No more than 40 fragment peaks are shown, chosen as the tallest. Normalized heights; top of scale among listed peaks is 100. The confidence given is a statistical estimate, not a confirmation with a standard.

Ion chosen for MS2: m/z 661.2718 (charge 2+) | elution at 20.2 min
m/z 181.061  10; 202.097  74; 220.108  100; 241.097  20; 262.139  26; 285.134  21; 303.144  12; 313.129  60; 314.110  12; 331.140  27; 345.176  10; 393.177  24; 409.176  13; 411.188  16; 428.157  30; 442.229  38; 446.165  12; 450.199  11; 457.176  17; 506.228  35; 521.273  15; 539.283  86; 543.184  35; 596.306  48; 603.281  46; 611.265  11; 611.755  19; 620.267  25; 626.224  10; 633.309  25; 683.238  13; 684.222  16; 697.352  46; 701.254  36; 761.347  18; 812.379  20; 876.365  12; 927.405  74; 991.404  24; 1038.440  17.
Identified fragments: {"262.139": "y2", "303.144": "a2", "313.129": "b2-H2O", "314.110": "b2-NH3", "331.140": "b2", "345.176": "y3-CH4SO", "409.176": "y3", "428.157": "b3-H2O", "442.229": "y4-CH4SO", "446.165": "b3", "457.176": "internal-PPM(ox)D", "506.228": "y4", "539.283": "y5-CH4SO", "543.184": "b4-H2O", "596.306": "y6-CH4SO", "603.281": "y5", "697.352": "y7-CH4SO", "701.254": "b6-H2O", "761.347": "y7", "812.379": "y8-CH4SO", "927.405": "y9-CH4SO", "991.404": "y9"}
Interpretation: W(ox)QDDTGPPM(ox)DK (favoured, 70%)
Precursor neutral mass: 1320.529 Da

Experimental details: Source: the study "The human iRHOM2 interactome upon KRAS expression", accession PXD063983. Organism of origin: Homo sapiens. Digestion: trypsin. Recorded with HCD fragmentation (instrument: Q Exactive).